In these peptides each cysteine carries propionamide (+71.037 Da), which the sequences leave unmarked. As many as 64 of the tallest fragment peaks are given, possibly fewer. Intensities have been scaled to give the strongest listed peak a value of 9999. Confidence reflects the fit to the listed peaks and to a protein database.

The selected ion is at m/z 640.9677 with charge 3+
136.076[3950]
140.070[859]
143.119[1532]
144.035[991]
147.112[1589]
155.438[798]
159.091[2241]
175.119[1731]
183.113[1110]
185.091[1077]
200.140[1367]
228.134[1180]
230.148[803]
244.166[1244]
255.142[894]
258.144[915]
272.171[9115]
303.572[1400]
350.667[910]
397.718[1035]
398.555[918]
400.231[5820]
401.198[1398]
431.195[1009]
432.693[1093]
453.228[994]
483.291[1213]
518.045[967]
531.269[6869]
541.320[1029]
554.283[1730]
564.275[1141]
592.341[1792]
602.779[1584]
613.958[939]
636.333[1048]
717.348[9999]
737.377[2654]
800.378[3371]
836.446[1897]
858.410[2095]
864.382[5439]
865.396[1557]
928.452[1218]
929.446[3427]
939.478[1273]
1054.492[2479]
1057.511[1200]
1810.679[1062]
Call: KAPSVM(ox)NGGAQM(ox)WMQPR 99%
Modified residues: oxidation on M6 and oxidation on M12 | Calculated monoisotopic mass: 1919.8804 Da | Bond coverage: 11 of 16 | Protein match: Na(+)/H(+) exchange regulatory cofactor NHE-RF3 (PDZK1, Q3T0X8) | Protein positions: 117-133 | Protein's organism: Bos taurus | Order taken from the database: K1-A2, P3-V5, M6-G8
Peak labels:
136.076[3950] "?"
140.070[859] "?"
143.119[1532] "?"
144.035[991] "?"
147.112[1589] "?"
155.438[798] "?"
159.091[2241] "Imm-W"
175.119[1731] "y1"
183.113[1110] "b2-NH3"
185.091[1077] "int(PS)"
200.140[1367] "b2"
228.134[1180] "?"
230.148[803] "?"
244.166[1244] "?"
255.142[894] "y2-NH3"
258.144[915] "?"
272.171[9115] "y2"
303.572[1400] "?"
350.667[910] "y5-NH3 2+"
397.718[1035] "?"
398.555[918] "?"
400.231[5820] "y3"
401.198[1398] "b8 2+"
431.195[1009] "int(PSVM(ox))"
432.693[1093] "y6 2+"
453.228[994] "?"
483.291[1213] "b5"
518.045[967] "?"
531.269[6869] "y4"
541.320[1029] "?"
554.283[1730] "?"
564.275[1141] "?"
592.341[1792] "?"
602.779[1584] "b12 2+"
613.958[939] "?"
636.333[1048] "?"
717.348[9999] "y5"
737.377[2654] "?"
800.378[3371] "?"
836.446[1897] "?"
858.410[2095] "b9"
864.382[5439] "y6"
865.396[1557] "?"
928.452[1218] "?"
929.446[3427] "b10"
939.478[1273] "?"
1054.492[2479] "?"
1057.511[1200] "b11"
1810.679[1062] "?"

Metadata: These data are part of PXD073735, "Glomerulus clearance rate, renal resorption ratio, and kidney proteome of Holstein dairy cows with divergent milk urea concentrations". Biological source: Bos taurus. Sample conditions: strain: German Holstein; material: kidney cortex and medulla; medium: total mixed ration, 15% crude protein. Digestion: trypsin. MS used: Q Exactive HF.